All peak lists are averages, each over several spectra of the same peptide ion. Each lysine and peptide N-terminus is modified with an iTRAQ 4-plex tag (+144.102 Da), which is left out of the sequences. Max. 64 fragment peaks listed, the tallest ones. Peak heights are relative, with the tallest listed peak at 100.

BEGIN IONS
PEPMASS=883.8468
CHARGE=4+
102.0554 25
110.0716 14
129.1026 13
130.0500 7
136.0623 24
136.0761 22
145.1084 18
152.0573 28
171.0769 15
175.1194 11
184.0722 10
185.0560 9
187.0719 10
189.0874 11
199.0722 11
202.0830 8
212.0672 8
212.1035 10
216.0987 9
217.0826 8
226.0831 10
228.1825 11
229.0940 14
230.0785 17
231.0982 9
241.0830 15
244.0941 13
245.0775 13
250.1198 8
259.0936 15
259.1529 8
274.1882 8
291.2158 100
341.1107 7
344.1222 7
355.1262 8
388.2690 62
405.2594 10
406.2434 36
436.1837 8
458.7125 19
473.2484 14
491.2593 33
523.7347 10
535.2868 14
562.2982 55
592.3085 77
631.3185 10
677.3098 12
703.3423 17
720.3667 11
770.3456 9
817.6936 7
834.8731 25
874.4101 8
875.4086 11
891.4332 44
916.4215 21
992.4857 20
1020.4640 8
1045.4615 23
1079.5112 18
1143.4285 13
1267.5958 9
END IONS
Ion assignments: 291.2158 = y1+ | 406.2434 = y2+ | 535.2868 = y3+ | 592.3085 = y4+ | 720.3667 = y5+ | 891.4332 = y7+ | 992.4857 = y8+ | 1079.5112 = y9+ | 1267.5958 = y11+ | 491.2593 = b4+ | 562.2982 = b5+ | 274.1882 = y1-NH3+ | 703.3423 = y5-NH3+ | 874.4101 = y7-NH3+ | 473.2484 = b4-H2O+ | 631.3185 = b6-H3PO4+ | 1143.4285 = b10-H3PO4+ | 171.0769 = int(TS-H2O) | 187.0719 = int(EG) | 189.0874 = int(TS) | 199.0722 = int(SE-H2O) | 217.0826 = int(SE) | 231.0982 = int(TE) | 245.0775 = int(DE) | 102.0554 = immonium E | 145.1084 = whole tag
Assignment: STSAAS(ph)TS(ph)DEISGSEGPS(ph)TESTSTGNQGEDK (confidence 20%) / STSAAST(ph)S(ph)DEIS(ph)GSEGPSTESTSTGNQGEDK (confidence 15%) / STSAAS(ph)T(ph)SDEISGSEGPS(ph)TESTSTGNQGEDK (confidence 15%) / STSAAST(ph)S(ph)DEISGS(ph)EGPSTESTSTGNQGEDK (confidence 10%)
Too few site-determining ions to place the modification firmly.

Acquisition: Sampled organism(s): Plasmodium falciparum. Dissociation method: HCD.